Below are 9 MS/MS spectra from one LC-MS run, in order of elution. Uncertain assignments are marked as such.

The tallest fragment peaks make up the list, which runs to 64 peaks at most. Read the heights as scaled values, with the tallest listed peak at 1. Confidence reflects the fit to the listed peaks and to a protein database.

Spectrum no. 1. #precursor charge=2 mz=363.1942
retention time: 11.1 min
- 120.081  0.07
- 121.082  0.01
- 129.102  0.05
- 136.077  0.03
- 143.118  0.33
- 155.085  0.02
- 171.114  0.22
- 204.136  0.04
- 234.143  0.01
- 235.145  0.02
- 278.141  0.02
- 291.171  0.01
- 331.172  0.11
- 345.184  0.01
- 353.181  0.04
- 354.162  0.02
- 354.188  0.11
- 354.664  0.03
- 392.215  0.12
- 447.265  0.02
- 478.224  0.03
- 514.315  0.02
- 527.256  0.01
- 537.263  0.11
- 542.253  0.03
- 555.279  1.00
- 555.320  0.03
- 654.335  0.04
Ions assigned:
129.102	y(1)-H2O
136.077	imm(Y)
143.118	a(2)
171.114	b(2)
204.136	y(2)
278.141	y(5)++
291.171	y(3)
354.188	parent-H2O++
392.215	y(4)
537.263	y(5)-H2O
555.279	y(5)
Peptide candidates:
#1 AVYTSGK - 99%

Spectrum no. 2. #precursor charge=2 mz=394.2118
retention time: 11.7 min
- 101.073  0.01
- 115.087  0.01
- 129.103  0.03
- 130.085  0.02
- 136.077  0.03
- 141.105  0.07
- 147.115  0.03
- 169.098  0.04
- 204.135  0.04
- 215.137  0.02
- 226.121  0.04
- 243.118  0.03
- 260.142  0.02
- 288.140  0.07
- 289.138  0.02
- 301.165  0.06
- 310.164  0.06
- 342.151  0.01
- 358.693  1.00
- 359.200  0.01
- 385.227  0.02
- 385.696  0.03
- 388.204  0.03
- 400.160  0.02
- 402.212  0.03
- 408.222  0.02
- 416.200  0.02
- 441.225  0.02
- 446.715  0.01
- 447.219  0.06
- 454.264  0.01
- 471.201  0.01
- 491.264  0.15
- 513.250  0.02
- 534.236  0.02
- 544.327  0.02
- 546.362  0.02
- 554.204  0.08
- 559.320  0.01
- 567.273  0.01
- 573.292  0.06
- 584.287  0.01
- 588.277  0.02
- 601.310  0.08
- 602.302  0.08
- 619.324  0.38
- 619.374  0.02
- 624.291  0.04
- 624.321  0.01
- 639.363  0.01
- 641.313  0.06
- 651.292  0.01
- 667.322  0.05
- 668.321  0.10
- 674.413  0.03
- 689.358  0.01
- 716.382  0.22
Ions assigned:
101.073	imm(Q)
129.103	y(1)-H2O
130.085	y(1)-NH3
141.105	a(2)
147.115	y(1)
169.098	b(2)
204.135	y(2)
226.121	internal PQ
260.142	internal C[+71.0371]L-CO
288.140	internal C[+71.0371]L
310.164	y(5)++
358.693	y(6)++
385.696	parent-NH3++
416.200	internal QC[+71.0371]L
471.201	b(4)
491.264	y(4)
513.250	internal PQC[+71.0371]L
584.287	b(5)
602.302	y(5)-NH3
619.324	y(5)
624.291	b(6)-NH3
641.313	b(6)
716.382	y(6)
Peptide candidates:
#1 APQC[+71.0371]LGK - 90%

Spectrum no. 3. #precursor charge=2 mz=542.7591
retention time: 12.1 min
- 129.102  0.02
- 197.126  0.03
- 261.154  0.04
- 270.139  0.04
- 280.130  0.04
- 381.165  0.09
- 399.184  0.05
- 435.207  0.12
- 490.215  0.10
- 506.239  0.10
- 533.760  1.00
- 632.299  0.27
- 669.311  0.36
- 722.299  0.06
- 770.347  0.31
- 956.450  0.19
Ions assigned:
129.102	y(1)-H2O
261.154	y(2)
399.184	b(4)-NH3
435.207	y(3)
506.239	y(4)
533.760	parent-H2O++
632.299	b(6)-H2O
669.311	y(5)
770.347	y(6)
956.450	y(8)
Peptide candidates:
#1 QSVTYAC[+71.0371]NK - 90%

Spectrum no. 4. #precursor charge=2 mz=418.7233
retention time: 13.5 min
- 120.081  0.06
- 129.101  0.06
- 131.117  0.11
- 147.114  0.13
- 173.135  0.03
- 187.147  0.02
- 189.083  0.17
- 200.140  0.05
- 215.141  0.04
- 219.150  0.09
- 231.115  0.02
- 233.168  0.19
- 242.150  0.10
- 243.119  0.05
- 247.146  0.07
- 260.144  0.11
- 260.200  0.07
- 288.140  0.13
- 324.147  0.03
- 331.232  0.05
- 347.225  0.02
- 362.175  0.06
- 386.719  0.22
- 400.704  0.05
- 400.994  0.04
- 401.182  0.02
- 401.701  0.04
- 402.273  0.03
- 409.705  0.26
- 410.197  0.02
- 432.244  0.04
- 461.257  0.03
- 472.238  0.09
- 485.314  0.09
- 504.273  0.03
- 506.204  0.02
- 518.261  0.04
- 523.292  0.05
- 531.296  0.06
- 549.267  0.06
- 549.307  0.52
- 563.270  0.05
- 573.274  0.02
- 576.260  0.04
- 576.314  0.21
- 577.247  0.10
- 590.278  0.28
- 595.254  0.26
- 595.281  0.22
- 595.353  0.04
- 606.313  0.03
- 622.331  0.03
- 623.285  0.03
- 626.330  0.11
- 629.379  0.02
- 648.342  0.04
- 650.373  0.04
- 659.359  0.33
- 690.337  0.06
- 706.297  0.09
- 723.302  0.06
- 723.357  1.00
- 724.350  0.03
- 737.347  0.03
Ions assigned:
129.101	y(1)-H2O
147.114	y(1)
260.144	a(2)
260.200	y(2)
288.140	b(2)
331.232	y(3)
362.175	y(6)++
402.273	y(4)
485.314	y(5)-CH4SO
506.204	b(4)
549.307	y(5)
577.247	b(5)
659.359	y(6)-CH4SO
690.337	b(6)
723.357	y(6)
Peptide candidates:
#1 LC[+71.0371]M[+15.9949]AALK - 90%

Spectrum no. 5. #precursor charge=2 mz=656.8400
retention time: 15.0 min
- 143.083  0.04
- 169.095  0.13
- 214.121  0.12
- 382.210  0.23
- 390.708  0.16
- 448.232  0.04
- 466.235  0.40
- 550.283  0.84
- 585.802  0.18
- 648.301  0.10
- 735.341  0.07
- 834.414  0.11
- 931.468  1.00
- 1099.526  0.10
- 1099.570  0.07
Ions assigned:
143.083	b(2)
214.121	b(3)
382.210	b(5)
448.232	y(3)
466.235	y(8)++
550.283	y(10)++
585.802	y(11)++
648.301	y(5)
735.341	y(6)
834.414	y(7)
931.468	y(8)
1099.570	y(10)
Peptide candidates:
#1 AAAPAPVSEAVC[+71.0371]R - 90%

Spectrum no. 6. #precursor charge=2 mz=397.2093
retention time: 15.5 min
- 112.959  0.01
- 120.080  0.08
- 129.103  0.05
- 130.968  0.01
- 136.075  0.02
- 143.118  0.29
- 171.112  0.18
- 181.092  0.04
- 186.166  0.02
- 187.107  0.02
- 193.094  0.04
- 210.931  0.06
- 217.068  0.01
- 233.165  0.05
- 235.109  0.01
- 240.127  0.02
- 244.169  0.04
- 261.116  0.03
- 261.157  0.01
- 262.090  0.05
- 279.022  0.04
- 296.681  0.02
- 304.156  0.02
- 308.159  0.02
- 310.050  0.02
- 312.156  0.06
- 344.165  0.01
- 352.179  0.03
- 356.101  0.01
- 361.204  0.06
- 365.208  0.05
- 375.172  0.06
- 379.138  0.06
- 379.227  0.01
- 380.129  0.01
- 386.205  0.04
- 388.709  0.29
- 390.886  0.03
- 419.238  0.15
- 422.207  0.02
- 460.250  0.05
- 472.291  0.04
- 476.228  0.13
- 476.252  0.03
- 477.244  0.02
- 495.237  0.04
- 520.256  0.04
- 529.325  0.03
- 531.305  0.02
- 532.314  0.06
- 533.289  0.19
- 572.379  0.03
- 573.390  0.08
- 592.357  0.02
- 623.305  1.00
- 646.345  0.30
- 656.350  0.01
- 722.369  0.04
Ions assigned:
120.080	imm(F)
129.103	y(1)-H2O
143.118	a(2)
171.112	b(2)
312.156	y(5)++
361.204	y(3)
476.228	y(4)
623.305	y(5)
722.369	y(6)
Peptide candidates:
#1 AVFDVDK - 45%

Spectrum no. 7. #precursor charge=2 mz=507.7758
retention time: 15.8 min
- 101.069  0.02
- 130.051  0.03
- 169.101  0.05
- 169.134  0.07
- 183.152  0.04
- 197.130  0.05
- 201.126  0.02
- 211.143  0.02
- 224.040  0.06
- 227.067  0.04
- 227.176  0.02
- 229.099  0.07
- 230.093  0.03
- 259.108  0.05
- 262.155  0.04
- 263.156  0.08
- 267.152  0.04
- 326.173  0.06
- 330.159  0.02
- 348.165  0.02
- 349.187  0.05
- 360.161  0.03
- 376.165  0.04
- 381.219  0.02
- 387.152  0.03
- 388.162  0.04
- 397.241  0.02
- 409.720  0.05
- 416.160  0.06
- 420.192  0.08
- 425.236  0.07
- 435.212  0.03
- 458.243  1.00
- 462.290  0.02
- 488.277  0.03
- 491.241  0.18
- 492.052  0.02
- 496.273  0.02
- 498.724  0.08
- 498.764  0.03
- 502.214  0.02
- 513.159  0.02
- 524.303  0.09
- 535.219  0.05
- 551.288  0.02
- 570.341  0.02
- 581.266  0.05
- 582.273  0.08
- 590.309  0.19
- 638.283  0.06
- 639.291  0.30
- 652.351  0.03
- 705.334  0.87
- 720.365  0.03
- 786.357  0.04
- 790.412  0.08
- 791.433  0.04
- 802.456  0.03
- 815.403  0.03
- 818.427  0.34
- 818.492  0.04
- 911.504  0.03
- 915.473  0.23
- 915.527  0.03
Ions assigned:
169.134	a(2)
183.152	internal PL-CO
197.130	b(2)
211.143	internal PL
326.173	internal PLD
409.720	y(7)++
425.236	b(4)
458.243	y(8)++
491.241	y(4)
498.764	parent-H2O++
524.303	b(5)
590.309	y(5)
705.334	y(6)
818.427	y(7)
915.473	y(8)
Peptide candidates:
#1 VPLDVAC[+71.0371]AR - 90%

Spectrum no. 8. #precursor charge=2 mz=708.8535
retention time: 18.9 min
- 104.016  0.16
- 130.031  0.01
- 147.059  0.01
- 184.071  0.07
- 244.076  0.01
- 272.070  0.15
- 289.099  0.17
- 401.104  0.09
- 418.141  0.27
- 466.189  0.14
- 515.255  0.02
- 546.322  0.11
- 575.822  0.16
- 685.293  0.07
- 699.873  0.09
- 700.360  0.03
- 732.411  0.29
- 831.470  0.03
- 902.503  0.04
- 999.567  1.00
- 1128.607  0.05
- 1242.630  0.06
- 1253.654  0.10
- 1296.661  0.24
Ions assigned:
147.059	a(1)
272.070	b(2)-NH3
289.099	b(2)
418.141	b(3)
546.322	y(5)
685.293	b(6)
732.411	y(6)
831.470	y(7)
902.503	y(8)
999.567	y(9)
1128.607	y(10)
1242.630	y(11)
Peptide candidates:
#1 C[+71.0371]NEPAVWSQLAK - 90%

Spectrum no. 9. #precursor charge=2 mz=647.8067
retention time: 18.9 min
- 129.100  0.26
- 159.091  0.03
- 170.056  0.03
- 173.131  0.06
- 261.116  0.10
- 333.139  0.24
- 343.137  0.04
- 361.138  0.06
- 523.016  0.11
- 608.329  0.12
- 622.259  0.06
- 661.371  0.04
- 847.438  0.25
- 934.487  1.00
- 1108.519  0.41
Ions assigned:
159.091	imm(W)
333.139	a(2)
361.138	b(2)
661.371	y(6)
934.487	y(8)
Peptide candidates:
#1 WC[+71.0371]SWSLSQAR - 90%

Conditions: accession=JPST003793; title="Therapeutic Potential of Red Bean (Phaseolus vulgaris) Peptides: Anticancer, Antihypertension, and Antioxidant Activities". Material from Homo sapiens was analysed. The protease used was trypsin.